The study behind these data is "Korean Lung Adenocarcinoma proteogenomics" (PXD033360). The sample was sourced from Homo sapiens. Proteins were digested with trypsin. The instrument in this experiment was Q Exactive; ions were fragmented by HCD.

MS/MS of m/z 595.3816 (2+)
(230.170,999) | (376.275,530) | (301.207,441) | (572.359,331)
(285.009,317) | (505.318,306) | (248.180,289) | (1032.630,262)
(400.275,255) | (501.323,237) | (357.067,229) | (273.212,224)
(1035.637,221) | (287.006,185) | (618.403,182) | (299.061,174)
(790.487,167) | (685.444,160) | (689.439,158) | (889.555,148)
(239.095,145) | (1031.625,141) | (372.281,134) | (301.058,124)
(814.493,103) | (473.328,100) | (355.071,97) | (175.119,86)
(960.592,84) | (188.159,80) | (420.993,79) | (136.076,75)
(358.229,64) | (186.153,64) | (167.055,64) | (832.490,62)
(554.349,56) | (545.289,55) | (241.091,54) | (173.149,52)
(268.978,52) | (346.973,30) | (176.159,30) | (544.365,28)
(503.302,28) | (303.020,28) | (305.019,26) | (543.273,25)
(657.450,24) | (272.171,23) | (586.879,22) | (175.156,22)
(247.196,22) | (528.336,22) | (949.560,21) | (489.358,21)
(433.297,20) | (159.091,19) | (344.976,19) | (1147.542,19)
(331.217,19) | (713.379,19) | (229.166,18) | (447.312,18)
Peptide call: (+229.16)-AVTAIEK(+229.16) (almost certain)
Elemental formula: C48[13C]8H98N10[15N]2O15 | Calculated monoisotopic mass: 1188.7484 Da | Matched intensity: 57% | Taxon: Homo sapiens | Observed mass: 1188.749 Da | Order taken from the database: none
Annotated peaks: {"cleaved tag": 230.170, "a1": 273.212, "b1": 301.207, "a2": 372.281, "y1": 376.275, "b2": 400.275, "a3": 473.328, "b3": 501.323, "y2": 505.318, "a4": 544.365, "b4-H2O": 554.349, "b4": 572.359, "y3": 618.403, "a5": 657.450, "b5": 685.444, "y4": 689.439, "y5": 790.487, "b6": 814.493, "y6": 889.555}